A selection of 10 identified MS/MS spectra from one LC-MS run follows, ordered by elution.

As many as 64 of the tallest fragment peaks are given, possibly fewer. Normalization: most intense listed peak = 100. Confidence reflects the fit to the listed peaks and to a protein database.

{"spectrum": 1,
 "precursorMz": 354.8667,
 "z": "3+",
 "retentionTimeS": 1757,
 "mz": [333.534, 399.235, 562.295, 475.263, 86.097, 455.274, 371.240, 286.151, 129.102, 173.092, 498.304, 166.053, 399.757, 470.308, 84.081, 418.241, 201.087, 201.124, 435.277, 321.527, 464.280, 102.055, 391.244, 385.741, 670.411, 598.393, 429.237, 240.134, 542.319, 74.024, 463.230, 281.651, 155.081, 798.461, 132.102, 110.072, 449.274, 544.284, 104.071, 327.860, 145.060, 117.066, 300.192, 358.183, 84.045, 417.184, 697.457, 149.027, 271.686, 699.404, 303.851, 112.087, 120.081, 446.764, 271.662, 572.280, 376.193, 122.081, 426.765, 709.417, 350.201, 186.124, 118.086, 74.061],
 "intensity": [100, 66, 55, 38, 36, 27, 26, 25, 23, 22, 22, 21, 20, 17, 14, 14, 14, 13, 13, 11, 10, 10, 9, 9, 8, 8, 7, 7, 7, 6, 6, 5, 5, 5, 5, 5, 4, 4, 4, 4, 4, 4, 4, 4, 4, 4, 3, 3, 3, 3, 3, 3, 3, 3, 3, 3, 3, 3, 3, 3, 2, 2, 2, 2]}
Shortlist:
* AEKKIEVVM(+15.99) - 90%
Mods: oxidation on M9; Cleavages seen: 3 of 8; Protein match: Protein furry homolog-like (FRYL, O94915)
Labelled peaks: p-CH4SO^3 333.53, immonium L/I 86.10, a2 173.09, y1 166.05, immonium K-NH3 84.08, b2 201.09, y2-CH4SO 201.12, immonium E 102.06, y6-CH4SO 670.41, y4-CH4SO 429.24, y5-CH4SO 542.32, b8^2 449.27, y3-CH4SO 300.19, immonium E-H2O 84.05, b6 699.40, b6^2 350.20

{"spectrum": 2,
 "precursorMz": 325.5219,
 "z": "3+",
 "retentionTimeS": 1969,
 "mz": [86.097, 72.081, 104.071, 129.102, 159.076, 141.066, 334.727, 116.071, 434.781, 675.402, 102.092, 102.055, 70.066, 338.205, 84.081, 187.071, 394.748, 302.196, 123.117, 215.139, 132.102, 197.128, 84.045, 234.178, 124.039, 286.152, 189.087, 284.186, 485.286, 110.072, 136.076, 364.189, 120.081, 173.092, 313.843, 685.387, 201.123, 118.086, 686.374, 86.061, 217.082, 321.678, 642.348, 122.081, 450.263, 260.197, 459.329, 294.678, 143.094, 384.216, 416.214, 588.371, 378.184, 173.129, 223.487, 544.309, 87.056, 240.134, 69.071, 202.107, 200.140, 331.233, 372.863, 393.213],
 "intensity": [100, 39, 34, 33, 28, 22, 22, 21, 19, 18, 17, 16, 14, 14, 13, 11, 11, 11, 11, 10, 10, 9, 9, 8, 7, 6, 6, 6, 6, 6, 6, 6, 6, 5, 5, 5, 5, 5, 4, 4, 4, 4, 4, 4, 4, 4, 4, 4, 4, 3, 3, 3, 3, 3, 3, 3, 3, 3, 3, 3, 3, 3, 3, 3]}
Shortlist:
* GEISEKAKL - 99%
Mods: none; Cleavages seen: 7 of 8; Protein match: E3 ubiquitin-protein ligase Mdm2 (MDM2, Q00987)
Labelled peaks: immonium L/I 86.10, a2 159.08, y6 675.40, immonium E 102.06, y6^2 338.21, immonium K-NH3 84.08, b2 187.07, y7^2 394.75, y1 132.10, immonium E-H2O 84.05, y8-H2O^2 450.26, y2 260.20, y4 459.33, int SEKA 416.21, y5 588.37, y3 331.23

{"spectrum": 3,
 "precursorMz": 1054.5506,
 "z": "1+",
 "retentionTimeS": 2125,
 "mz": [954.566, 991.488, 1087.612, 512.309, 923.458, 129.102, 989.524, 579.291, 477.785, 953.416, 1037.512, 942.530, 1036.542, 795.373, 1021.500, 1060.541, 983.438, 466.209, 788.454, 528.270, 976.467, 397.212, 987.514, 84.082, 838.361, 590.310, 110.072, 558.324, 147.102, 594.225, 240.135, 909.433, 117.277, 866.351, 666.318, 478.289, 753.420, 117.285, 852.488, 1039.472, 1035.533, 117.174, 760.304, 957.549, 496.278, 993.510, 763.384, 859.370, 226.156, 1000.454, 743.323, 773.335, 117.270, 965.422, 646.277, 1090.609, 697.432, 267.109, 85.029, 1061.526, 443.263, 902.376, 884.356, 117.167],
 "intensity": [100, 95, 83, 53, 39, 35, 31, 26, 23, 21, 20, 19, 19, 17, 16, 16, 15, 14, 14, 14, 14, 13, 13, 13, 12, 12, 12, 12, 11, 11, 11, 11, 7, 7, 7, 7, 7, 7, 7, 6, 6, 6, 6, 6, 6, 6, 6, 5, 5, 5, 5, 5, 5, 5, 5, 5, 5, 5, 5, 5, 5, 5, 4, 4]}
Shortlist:
* HEAQLSEKI - 98%
Mods: none; Cleavages seen: 6 of 8; Protein match: Nuclear pore complex protein Nup155 (NUP155, O75694)
Labelled peaks: b8 923.46, b5 579.29, p-NH3 1037.51, p-H2O 1036.54, b7 795.37, b4 466.21, y7 788.45, immonium K-NH3 84.08, immonium H 110.07, b6 666.32, b2 267.11

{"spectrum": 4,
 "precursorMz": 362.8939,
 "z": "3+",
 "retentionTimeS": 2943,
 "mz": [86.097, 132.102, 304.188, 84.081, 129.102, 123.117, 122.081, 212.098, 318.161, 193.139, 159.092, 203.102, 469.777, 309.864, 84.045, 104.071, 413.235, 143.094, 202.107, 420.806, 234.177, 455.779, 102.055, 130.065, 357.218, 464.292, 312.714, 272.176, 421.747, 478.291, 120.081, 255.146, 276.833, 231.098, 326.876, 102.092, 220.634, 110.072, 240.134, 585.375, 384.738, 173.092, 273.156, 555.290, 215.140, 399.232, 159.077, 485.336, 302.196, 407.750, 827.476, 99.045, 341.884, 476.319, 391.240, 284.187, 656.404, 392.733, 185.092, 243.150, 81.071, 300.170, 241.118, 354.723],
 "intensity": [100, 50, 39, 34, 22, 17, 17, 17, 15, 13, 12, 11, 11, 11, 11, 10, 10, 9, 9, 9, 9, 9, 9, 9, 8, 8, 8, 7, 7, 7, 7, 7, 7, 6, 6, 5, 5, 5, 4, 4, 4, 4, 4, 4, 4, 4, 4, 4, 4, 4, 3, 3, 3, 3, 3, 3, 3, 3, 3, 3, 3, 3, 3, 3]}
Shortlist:
* KEKAAKWIL - 90%
Mods: none; Cleavages seen: 3 of 8; Protein match: Dynein axonemal heavy chain 17 (DNAH17, Q9UFH2)
Labelled peaks: immonium L/I 86.10, y1 132.10, immonium K-NH3 84.08, immonium W 159.09, b8-NH3^2 469.78, immonium E-H2O 84.05, b7-NH3^2 413.24, immonium E 102.06, p-NH3^3 357.22, b7^2 421.75, b8^2 478.29, b2-H2O 240.13, b6 656.40, b2-NH3 241.12

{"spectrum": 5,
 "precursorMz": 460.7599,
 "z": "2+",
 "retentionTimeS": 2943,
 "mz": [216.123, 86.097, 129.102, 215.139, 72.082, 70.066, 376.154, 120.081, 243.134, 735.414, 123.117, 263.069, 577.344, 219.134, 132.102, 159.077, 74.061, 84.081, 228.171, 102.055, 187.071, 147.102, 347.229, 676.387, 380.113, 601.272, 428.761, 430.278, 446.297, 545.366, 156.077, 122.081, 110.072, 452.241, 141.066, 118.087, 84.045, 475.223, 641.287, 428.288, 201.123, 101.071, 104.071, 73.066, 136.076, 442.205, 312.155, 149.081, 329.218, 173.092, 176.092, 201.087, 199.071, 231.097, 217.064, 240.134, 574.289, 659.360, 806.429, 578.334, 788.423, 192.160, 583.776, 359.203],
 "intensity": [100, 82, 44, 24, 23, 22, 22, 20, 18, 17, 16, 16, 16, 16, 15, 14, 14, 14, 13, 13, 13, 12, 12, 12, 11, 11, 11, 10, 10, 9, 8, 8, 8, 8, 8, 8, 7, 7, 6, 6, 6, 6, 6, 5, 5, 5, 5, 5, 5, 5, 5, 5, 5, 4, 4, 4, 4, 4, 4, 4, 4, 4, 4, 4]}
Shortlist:
* M(+15.99)DLVVKTV - 99%
Mods: oxidation on M1; Cleavages seen: 6 of 7; Protein match: Intraflagellar transport protein 27 homolog (IFT27, Q9BW83)
Labelled peaks: immonium L/I 86.10, y4-NH3^2 215.14, immonium V 72.08, b3 376.15, b2 263.07, y2 219.13, immonium T 74.06, immonium K-NH3 84.08, y3 347.23, p-CH4SO^2 428.76, y4 446.30, y5 545.37, p-NH3^2 452.24, y1 118.09, b4 475.22, y4-H2O 428.29, y2-H2O 201.12, b3-CH4SO 312.16, y3-H2O 329.22, b2-CH4SO 199.07, b5 574.29

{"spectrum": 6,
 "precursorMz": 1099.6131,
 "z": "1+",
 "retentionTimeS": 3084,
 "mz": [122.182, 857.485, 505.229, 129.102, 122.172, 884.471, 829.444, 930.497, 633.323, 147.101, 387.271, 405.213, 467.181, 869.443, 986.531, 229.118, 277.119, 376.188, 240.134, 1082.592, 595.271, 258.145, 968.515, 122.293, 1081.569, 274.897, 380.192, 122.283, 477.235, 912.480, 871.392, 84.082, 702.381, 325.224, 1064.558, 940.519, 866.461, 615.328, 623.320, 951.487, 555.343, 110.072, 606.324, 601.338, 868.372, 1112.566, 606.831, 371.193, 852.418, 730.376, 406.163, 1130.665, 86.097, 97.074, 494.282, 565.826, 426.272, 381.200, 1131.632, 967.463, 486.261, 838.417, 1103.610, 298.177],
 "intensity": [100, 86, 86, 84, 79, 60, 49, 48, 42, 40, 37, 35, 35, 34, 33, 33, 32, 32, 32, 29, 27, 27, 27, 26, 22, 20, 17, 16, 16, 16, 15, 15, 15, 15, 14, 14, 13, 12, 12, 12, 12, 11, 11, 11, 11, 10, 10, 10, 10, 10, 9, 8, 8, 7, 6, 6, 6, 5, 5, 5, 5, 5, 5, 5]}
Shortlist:
* IEQVNERVL - 99%
Mods: none; Cleavages seen: 6 of 8; Protein match: TCF3 fusion partner (TFPT, P0C1Z6)
Labelled peaks: y7 857.49, y3 387.27, b7 869.44, y8 986.53, p-NH3 1082.59, b8 968.52, a8 940.52, b8-NH3 951.49, b3 371.19, b7-NH3 852.42, immonium L/I 86.10

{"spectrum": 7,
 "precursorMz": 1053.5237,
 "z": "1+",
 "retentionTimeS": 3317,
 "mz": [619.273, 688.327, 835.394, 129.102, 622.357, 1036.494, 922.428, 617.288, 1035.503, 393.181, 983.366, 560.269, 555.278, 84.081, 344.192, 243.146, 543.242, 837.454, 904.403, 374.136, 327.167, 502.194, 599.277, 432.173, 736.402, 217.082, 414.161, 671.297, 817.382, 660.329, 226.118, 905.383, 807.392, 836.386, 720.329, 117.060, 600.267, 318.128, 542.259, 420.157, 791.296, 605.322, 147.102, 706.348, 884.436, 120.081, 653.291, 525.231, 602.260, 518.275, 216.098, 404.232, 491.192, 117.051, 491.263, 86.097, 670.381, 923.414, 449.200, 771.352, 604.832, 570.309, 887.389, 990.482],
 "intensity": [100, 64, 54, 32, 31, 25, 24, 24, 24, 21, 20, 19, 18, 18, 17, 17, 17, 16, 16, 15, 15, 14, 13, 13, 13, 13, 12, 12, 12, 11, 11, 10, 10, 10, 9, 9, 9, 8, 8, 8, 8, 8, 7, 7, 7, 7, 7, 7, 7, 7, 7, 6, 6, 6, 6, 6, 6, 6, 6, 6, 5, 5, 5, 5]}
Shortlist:
* SETNKGAFSL - 99%
Mods: none; Cleavages seen: 8 of 9; Protein match: Tyrosine-protein kinase Blk (BLK, P51451)
Labelled peaks: b7 688.33, b8 835.39, y6 622.36, p-NH3 1036.49, b9 922.43, b6 617.29, p-H2O 1035.50, b5 560.27, immonium K-NH3 84.08, int TNK 344.19, int NK 243.15, b5-NH3 543.24, y8 837.45, b6-H2O 599.28, b4 432.17, y7 736.40, b2 217.08, b7-NH3 671.30, b8-H2O 817.38, a7 660.33, b6-NH3 600.27, b3 318.13, b5-H2O 542.26, immonium F 120.08, int TN 216.10, int KGAF 404.23, immonium L/I 86.10

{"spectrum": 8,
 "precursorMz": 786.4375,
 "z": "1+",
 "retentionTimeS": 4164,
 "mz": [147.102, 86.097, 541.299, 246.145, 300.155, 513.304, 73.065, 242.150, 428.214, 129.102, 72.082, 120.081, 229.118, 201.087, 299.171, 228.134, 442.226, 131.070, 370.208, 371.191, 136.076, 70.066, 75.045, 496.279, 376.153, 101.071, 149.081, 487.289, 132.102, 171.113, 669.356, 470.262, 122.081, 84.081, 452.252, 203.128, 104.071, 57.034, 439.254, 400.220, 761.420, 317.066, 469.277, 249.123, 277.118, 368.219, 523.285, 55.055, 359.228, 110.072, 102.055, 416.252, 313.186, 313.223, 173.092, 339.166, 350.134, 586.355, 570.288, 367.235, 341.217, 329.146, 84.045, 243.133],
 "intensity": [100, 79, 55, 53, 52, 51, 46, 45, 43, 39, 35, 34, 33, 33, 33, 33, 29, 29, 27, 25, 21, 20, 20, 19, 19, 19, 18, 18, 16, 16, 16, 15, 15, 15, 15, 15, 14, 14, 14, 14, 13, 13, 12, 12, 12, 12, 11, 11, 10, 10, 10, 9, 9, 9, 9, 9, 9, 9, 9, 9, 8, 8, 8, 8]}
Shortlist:
* AEVAGLQV - 99%
Mods: none; Cleavages seen: 6 of 7; Protein match: Phosphatidylinositol 3,4,5-trisphosphate-dependent Rac exchanger 1 protein (PREX1, Q8TCU6)
Labelled peaks: immonium L/I 86.10, b6 541.30, y2 246.15, b3 300.16, a6 513.30, int AGL 242.15, b5 428.21, immonium V 72.08, b2 201.09, int GLQ 299.17, y2-H2O 228.13, int AGLQ 370.21, b4 371.19, immonium Q 101.07, y5 487.29, b7 669.36, y5-NH3 470.26, a5 400.22, b6-H2O 523.29, y3 359.23, immonium E 102.06, y4 416.25, a2 173.09, y6 586.36, y3-H2O 341.22, immonium E-H2O 84.05

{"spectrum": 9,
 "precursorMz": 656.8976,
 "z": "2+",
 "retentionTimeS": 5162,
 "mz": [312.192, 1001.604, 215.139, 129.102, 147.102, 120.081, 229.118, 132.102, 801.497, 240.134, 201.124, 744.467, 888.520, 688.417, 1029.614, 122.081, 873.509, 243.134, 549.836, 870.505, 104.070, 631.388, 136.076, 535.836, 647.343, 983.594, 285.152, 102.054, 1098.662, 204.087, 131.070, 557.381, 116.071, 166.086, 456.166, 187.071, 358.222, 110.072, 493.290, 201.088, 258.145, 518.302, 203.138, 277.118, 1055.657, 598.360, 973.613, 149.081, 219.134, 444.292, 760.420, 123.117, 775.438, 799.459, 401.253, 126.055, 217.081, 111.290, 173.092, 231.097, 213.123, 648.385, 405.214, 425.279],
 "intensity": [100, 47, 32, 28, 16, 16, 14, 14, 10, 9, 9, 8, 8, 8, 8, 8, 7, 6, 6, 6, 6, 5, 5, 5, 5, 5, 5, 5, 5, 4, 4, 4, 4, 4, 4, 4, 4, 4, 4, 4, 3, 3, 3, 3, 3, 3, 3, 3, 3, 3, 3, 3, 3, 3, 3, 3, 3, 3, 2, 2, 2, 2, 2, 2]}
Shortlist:
* KEFLEKLLPPV - 99%
Mods: none; Cleavages seen: 9 of 10; Protein match: Acyl-protein thioesterase 2 (LYPLA2, O95372)
Labelled peaks: y3 312.19, b8 1001.60, y2 215.14, immonium F 120.08, b2-H2O 240.13, b7 888.52, int LE 243.13, b9^2 549.84, b7-H2O 870.51, b5 647.34, b8-H2O 983.59, immonium E 102.05, b9 1098.66, b2 258.15, b4 518.30, int EF 277.12, y9 1055.66, b10^2 598.36, a8 973.61, b6 775.44, p-NH3^2 648.39, b3 405.21, y4 425.28

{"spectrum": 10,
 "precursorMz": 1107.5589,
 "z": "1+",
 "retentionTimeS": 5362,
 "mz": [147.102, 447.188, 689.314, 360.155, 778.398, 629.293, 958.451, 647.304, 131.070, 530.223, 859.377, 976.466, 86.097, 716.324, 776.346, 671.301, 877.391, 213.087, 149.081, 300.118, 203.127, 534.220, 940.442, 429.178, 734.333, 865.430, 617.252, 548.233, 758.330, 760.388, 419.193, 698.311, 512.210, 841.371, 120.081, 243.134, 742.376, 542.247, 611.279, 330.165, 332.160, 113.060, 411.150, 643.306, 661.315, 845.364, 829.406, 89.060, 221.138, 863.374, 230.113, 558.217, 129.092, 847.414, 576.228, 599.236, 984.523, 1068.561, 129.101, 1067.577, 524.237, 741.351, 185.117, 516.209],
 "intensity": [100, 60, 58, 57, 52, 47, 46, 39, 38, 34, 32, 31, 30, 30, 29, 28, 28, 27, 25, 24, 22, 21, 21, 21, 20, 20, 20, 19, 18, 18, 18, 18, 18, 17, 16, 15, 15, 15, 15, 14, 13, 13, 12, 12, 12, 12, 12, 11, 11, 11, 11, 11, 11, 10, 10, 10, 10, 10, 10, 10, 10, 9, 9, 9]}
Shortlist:
* LESPDFSTVL - 99%
Mods: none; Cleavages seen: 7 of 9; Protein match: Peroxisomal biogenesis factor 3 (PEX3, P56589)
Labelled peaks: int SPDF 447.19, b6 689.31, int PDF 360.16, y7 778.40, b9-H2O 958.45, int PDFSTV 647.30, b8-H2O 859.38, b9 976.47, immonium L/I 86.10, b7 776.35, b6-H2O 671.30, b8 877.39, int SPD 300.12, y8 865.43, int PDFST 548.23, b7-H2O 758.33, y7-H2O 760.39, immonium F 120.08, b2 243.13, b5 542.25, b3 330.17, a6 661.32, y8-H2O 847.41, b5-H2O 524.24

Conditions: The sample was obtained from Homo sapiens. Sample details: strain: HMy2.C1R transfected with HLA-B*40:02; material: B lymphoblastoid cells; extract: HLA class I-bound peptides (W6/32 immunoaffinity, acid elution). The analysis was done without digesting the sample with a protease. MS2 spectra: HCD, acquired on Q Exactive.